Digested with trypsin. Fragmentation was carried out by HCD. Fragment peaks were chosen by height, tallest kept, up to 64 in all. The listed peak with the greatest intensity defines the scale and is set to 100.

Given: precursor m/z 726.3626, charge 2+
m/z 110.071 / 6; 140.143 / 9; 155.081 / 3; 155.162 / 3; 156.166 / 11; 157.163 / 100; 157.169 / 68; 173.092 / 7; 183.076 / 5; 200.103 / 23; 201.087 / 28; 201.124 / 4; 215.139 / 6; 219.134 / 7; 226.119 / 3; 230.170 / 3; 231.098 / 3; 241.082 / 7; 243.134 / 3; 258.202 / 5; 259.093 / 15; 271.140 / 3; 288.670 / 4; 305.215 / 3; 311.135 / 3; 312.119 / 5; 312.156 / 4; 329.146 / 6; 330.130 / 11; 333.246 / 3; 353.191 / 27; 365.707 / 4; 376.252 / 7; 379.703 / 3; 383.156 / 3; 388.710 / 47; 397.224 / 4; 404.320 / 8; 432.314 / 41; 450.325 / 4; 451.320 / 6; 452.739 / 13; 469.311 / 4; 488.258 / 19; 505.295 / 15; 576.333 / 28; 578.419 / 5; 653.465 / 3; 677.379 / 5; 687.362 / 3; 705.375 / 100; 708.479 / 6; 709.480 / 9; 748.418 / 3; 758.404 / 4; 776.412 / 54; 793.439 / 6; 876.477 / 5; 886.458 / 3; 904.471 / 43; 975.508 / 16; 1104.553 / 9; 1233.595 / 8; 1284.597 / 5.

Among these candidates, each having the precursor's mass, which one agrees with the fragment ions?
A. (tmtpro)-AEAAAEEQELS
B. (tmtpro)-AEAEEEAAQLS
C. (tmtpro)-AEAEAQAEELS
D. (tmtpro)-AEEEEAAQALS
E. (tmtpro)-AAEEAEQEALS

C
Matched b and y ion counts: 6 for A, 6 for B, 10 for C, 4 for D and 6 for E.

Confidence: high
Ions assigned: 705.375: b4 | 776.412: b5 | 904.471: b6 | 576.333: b3 | 975.508: b7 | 505.295: b2 | 330.130: EAE internal | 1104.553: b8 | 1233.595: b9 | 219.134: y2 | 376.252: b1 | 329.146: EAQ internal | 876.477: a6 | 312.119: EAE-H2O internal | 677.379: a4 | 758.404: b5-H2O | 201.124: y2-H2O | 886.458: b6-H2O | 311.135: EAQ-H2O internal | 271.140: AQA internal | 748.418: a5 | 687.362: b4-H2O | 305.215: tag ion